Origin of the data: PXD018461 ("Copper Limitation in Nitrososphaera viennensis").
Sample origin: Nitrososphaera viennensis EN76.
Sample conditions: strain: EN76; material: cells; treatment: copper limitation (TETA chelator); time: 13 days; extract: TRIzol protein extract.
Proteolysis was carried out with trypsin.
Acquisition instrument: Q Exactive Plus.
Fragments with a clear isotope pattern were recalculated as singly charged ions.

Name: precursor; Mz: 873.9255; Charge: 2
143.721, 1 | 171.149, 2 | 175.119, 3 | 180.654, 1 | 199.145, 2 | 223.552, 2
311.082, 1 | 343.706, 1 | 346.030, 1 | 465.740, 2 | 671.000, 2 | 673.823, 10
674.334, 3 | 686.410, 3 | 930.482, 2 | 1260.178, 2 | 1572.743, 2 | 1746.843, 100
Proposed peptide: VVSDMGIDEDVRNAAR - strong
PTMs: none; Chemical formula: C70H119N23O27S; Monoisotopic mass: 1745.8366 Da; Error: -0.1 ppm; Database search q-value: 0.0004; Protein match: Geranylgeranyl pyrophosphate synthase (gds, A0A060HP95); Neutral mass: 1745.836 Da
What each peak is: 175.119 is y1; 686.410 is y6; 930.482 is y8; 465.740 is y8^2; 673.823 is y12^2; 199.145 is b2; 1572.743 is b15; 171.149 is a2; 1746.843 is prec